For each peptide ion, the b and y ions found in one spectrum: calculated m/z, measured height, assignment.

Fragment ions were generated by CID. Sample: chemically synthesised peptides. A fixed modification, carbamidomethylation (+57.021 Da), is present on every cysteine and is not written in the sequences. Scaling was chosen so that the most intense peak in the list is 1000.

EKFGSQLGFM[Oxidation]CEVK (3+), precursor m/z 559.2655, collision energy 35
<peaks>
246.181 ... 120 "y2+"
258.145 ... 20 "b2+"
268.131 ... 40 "y4++"
339.166 ... 20 "b6++"
341.649 ... 100 "y5++"
375.224 ... 40 "y3+"
395.708 ... 90 "b7++"
405.213 ... 20 "b3+"
415.183 ... 510 "y6++"
424.219 ... 80 "b8++"
443.694 ... 780 "y7++"
462.235 ... 40 "b4+"
497.753 ... 40 "b9++"
500.236 ... 540 "y8++"
535.254 ... 270 "y4+"
549.267 ... 30 "b5+"
564.265 ... 20 "y9++"
571.271 ... 40 "b10++"
607.781 ... 30 "y10++"
636.292 ... 90 "y11++"
677.325 ... 110 "b6+"
682.290 ... 470 "y5+"
709.826 ... 540 "y12++"
715.808 ... 140 "b12++"
765.342 ... 280 "b13++"
773.873 ... 160 "y13++"
790.409 ... 80 "b7+"
829.358 ... 720 "y6+"
847.431 ... 50 "b8+"
886.380 ... 1000 "y7+"
999.464 ... 100 "y8+"
</peaks>

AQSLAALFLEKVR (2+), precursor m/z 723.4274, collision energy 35
<peaks>
274.187 ... 80 "y2+"
287.135 ... 90 "b3+"
396.242 ... 70 "y6++"
400.219 ... 30 "b4+"
402.282 ... 280 "y3+"
452.784 ... 60 "y7++"
471.256 ... 60 "b5+"
488.303 ... 20 "y8++"
523.821 ... 120 "y9++"
531.325 ... 320 "y4+"
542.293 ... 60 "b6+"
580.364 ... 170 "y10++"
623.880 ... 740 "y11++"
636.372 ... 10 "b12++"
644.409 ... 490 "y5+"
655.377 ... 80 "b7+"
687.909 ... 120 "y12++"
791.477 ... 1000 "y6+"
802.446 ... 60 "b8+"
904.561 ... 770 "y7+"
915.530 ... 40 "b9+"
975.599 ... 960 "y8+"
1044.572 ... 70 "b10+"
1046.636 ... 830 "y9+"
1159.720 ... 130 "y10+"
1172.667 ... 30 "b11+"
1246.752 ... 400 "y11+"
1271.736 ... 120 "b12+"
</peaks>

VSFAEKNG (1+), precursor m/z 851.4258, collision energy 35
<peaks>
318.177 ... 210 "y3+"
334.176 ... 40 "b3+"
405.213 ... 100 "b4+"
447.220 ... 250 "y4+"
518.257 ... 200 "y5+"
534.256 ... 630 "b5+"
662.351 ... 480 "b6+"
665.325 ... 250 "y6+"
752.357 ... 100 "y7+"
776.394 ... 1000 "b7+"
</peaks>

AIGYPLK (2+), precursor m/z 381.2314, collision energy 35
<peaks>
185.128 ... 240 "b2+"
345.713 ... 20 "y6++"
357.250 ... 20 "y3+"
520.313 ... 10 "y4+"
577.334 ... 1000 "y5+"
</peaks>

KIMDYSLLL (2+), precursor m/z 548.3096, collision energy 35
<peaks>
242.186 ... 20 "b2+"
244.631 ... 20 "b4++"
245.186 ... 160 "y2+"
358.270 ... 20 "y3+"
373.227 ... 60 "b3+"
426.220 ... 90 "b7++"
445.302 ... 120 "y4+"
482.762 ... 1000 "b8++"
488.254 ... 40 "b4+"
608.365 ... 40 "y5+"
651.317 ... 160 "b5+"
723.392 ... 50 "y6+"
738.349 ... 40 "b6+"
851.433 ... 610 "b7+"
854.433 ... 20 "y7+"
964.517 ... 550 "b8+"
</peaks>

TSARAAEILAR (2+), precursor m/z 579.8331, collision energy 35
<peaks>
175.119 ... 80 "y1+"
189.087 ... 20 "b2+"
246.156 ... 80 "y2+"
260.124 ... 10 "b3+"
359.240 ... 30 "y3+"
400.717 ... 20 "b8++"
416.225 ... 50 "b4+"
450.275 ... 40 "y8++"
457.259 ... 40 "b9++"
472.324 ... 250 "y4+"
485.793 ... 350 "y9++"
487.262 ... 40 "b5+"
492.777 ... 20 "b10++"
529.309 ... 40 "y10++"
558.299 ... 1000 "b6+"
601.367 ... 50 "y5+"
672.404 ... 80 "y6+"
687.342 ... 200 "b7+"
743.441 ... 190 "y7+"
800.426 ... 100 "b8+"
899.542 ... 40 "y8+"
913.510 ... 130 "b9+"
970.579 ... 100 "y9+"
984.547 ... 220 "b10+"
</peaks>

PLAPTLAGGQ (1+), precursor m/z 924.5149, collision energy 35
<peaks>
332.156 ... 20 "y4+"
445.241 ... 50 "y5+"
480.282 ... 30 "b5+"
546.288 ... 10 "y6+"
593.366 ... 200 "b6+"
643.341 ... 1000 "y7+"
664.403 ... 270 "b7+"
721.424 ... 100 "b8+"
778.446 ... 310 "b9+"
</peaks>

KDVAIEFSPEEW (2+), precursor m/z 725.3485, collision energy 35
<peaks>
205.097 ... 10 "y1+"
244.129 ... 20 "b2+"
334.140 ... 30 "y2+"
343.198 ... 20 "b3+"
414.235 ... 40 "b4+"
527.319 ... 1000 "b5+"
560.235 ... 480 "y4+"
623.304 ... 200 "b11++"
647.267 ... 590 "y5+"
656.361 ... 260 "b6+"
794.336 ... 200 "y6+"
803.430 ... 610 "b7+"
890.462 ... 490 "b8+"
923.378 ... 910 "y7+"
987.515 ... 10 "b9+"
1036.462 ... 60 "y8+"
1107.499 ... 40 "y9+"
1116.557 ... 160 "b10+"
1245.600 ... 440 "b11+"
</peaks>

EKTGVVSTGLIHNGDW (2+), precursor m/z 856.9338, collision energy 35
<peaks>
258.145 ... 40 "b2+"
359.193 ... 30 "b3+"
491.188 ... 60 "y4+"
515.282 ... 50 "b5+"
550.262 ... 40 "y10++"
611.843 ... 90 "b12++"
614.351 ... 70 "b6+"
628.247 ... 420 "y5+"
649.330 ... 10 "y12++"
668.865 ... 90 "b13++"
697.375 ... 70 "b14++"
701.383 ... 50 "b7+"
728.365 ... 30 "y14++"
741.331 ... 220 "y6+"
754.889 ... 1000 "b15++"
792.412 ... 140 "y15++"
802.430 ... 70 "b8+"
911.437 ... 240 "y8+"
972.536 ... 90 "b10+"
1012.485 ... 230 "y9+"
1085.620 ... 190 "b11+"
1099.517 ... 780 "y10+"
1198.585 ... 560 "y11+"
1222.679 ... 160 "b12+"
1297.654 ... 40 "y12+"
1336.722 ... 10 "b13+"
1354.675 ... 140 "y13+"
1455.723 ... 230 "y14+"
</peaks>

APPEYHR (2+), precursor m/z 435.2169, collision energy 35
<peaks>
169.097 ... 190 "b2+"
175.119 ... 90 "y1+"
312.178 ... 50 "y2+"
348.161 ... 40 "b6++"
351.172 ... 400 "y5++"
395.193 ... 30 "b4+"
399.698 ... 710 "y6++"
475.241 ... 60 "y3+"
558.256 ... 60 "b5+"
604.284 ... 30 "y4+"
695.315 ... 60 "b6+"
701.337 ... 1000 "y5+"
</peaks>

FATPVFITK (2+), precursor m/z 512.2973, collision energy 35
<peaks>
219.113 ... 377 "b2+"
248.160 ... 58 "y2+"
320.160 ... 507 "b3+"
352.721 ... 58 "y6++"
361.245 ... 14 "y3+"
403.245 ... 522 "y7++"
607.381 ... 43 "y5+"
704.434 ... 1000 "y6+"
776.434 ... 43 "b7+"
805.482 ... 783 "y7+"
876.519 ... 29 "y8+"
877.482 ... 29 "b8+"
</peaks>

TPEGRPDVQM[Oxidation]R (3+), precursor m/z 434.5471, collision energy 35
<peaks>
199.108 ... 88 "b2+"
328.150 ... 35 "b3+"
377.180 ... 53 "b7++"
450.213 ... 18 "y3+"
487.745 ... 386 "y8++"
549.281 ... 53 "y4+"
552.267 ... 1000 "y9++"
600.793 ... 263 "y10++"
</peaks>

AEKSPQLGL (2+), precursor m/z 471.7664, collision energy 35
<peaks>
189.123 ... 240 "y2+"
201.087 ... 300 "b2+"
257.137 ... 20 "b5++"
302.207 ... 210 "y3+"
329.182 ... 150 "b3+"
371.727 ... 20 "y7++"
377.708 ... 130 "b7++"
406.219 ... 440 "b8++"
416.214 ... 200 "b4+"
430.266 ... 30 "y4+"
436.248 ... 30 "y8++"
513.267 ... 20 "b5+"
527.319 ... 240 "y5+"
614.351 ... 520 "y6+"
641.325 ... 360 "b6+"
742.446 ... 1000 "y7+"
754.409 ... 500 "b7+"
811.431 ... 130 "b8+"
871.488 ... 20 "y8+"
</peaks>